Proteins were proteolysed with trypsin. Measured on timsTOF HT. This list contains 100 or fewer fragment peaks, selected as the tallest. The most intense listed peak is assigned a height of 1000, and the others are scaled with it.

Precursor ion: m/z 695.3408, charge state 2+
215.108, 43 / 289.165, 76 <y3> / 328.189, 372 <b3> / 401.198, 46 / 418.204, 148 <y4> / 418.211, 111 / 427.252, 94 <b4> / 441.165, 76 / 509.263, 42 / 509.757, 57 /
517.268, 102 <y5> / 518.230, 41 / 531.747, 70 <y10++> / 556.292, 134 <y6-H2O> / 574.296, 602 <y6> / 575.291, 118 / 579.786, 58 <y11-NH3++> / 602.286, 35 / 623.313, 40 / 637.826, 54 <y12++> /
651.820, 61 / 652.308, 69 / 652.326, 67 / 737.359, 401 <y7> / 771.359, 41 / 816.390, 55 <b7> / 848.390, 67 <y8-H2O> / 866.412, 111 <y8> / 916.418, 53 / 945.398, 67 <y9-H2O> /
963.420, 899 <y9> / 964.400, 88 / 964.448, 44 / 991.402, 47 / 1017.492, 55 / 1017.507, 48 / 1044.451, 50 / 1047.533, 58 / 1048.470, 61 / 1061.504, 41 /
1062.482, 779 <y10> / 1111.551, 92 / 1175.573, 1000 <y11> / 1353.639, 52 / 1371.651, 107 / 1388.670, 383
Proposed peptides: {"DVLVN(-17.03)EYGVEGGR": "strong, 90%"}
Formula: C60H92N16O22
Precursor error: +7.1 ppm
Bond coverage: 10 of 12
Precursor neutral mass: 1388.667 Da